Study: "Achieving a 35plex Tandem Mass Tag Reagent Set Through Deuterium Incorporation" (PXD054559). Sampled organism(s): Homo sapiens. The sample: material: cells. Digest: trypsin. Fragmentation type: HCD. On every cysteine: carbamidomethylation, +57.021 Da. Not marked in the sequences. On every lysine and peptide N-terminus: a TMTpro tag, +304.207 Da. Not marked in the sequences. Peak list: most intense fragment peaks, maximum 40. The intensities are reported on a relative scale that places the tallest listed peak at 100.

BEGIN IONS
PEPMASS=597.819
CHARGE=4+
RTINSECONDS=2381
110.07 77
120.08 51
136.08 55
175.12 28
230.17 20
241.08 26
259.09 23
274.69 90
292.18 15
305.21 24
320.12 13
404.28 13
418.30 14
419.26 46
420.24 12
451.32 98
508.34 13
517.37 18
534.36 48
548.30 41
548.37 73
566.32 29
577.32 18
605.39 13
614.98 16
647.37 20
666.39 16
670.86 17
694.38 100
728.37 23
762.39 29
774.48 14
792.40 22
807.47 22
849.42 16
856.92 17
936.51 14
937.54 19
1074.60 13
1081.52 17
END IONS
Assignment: VIWAYHHEDAGEAGPK
Probability correct: 0.99
Bond coverage: 12 of 15
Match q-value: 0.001
Organism: Homo sapiens
Labelled peaks: 451.32 -> y1, 548.37 -> y2, 274.69 -> y2(2+), 605.39 -> y3, 404.28 -> b1, 517.37 -> b2, 774.48 -> b4, 937.54 -> b5, 1074.60 -> b6, 670.86 -> b8(2+), 728.37 -> b9(2+), 792.40 -> b11(2+), 856.92 -> b12(2+), 110.07 -> imm(H), 136.08 -> imm(Y), 305.21 -> intact tag